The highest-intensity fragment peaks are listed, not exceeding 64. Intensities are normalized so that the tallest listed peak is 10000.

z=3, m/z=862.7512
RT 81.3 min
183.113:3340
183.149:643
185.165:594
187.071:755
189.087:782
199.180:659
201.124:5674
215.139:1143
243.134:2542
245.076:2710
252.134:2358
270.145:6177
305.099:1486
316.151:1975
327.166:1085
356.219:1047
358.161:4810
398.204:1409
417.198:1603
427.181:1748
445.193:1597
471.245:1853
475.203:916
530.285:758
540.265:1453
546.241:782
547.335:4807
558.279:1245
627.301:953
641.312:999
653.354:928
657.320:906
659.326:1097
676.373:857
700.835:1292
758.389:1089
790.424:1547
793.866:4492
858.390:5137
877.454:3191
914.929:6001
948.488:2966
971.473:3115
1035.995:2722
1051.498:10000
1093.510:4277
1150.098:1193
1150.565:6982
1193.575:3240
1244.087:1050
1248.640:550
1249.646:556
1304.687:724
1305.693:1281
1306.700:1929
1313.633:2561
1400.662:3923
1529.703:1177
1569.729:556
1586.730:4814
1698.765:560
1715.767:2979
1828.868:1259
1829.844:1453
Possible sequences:
1) VTSLDELLEGESYVCASNEPFRK	99%
Modifications: none
Precursor mass error: -0.1 ppm
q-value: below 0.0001
Protein match: Serine/threonine-protein kinase DCLK2 (Dclk2, Q6PGN3)
Residues: 132-154
Order not fixed by the main ion series: S3-L4, P20-K23
Assignments: y9 at 1051.498, y10 at 1150.565, b3-H2O at 270.145, y16++ at 914.929, b2 at 201.124, y15++ at 858.390, y14 at 1586.730, internal LDE at 358.161, y4 at 547.335, y14++ at 793.866, y19++ at 1093.510, y12 at 1400.662, b2-H2O at 183.113, y21++ at 1193.575, y7 at 877.454, y17++ at 971.473, y15 at 1715.767, y8 at 948.488, y18++ at 1035.995, internal DE at 245.076, y11 at 1313.633, internal EL at 243.134, internal SLD at 316.151, internal LDEL at 471.245, internal TSLD at 417.198, internal SLDE at 445.193, y6 at 790.424, y12++ at 700.835, y16 at 1828.868, y13 at 1529.703, internal EL-CO at 215.139, b7 at 758.389, y22++ at 1244.087, internal ELL at 356.219, b6-H2O at 627.301, y11++ at 657.320, y5 at 676.373, internal TS at 189.087, internal EG at 187.071

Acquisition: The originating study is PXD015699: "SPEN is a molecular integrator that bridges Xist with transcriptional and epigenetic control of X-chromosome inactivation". This one is from Mus musculus. Conditions of this sample: material: nuclear extract; extract: GFP-trap immunoprecipitate. Cleavage enzyme: trypsin. Peptides were fragmented with HCD and the spectra were recorded on Q Exactive HF-X.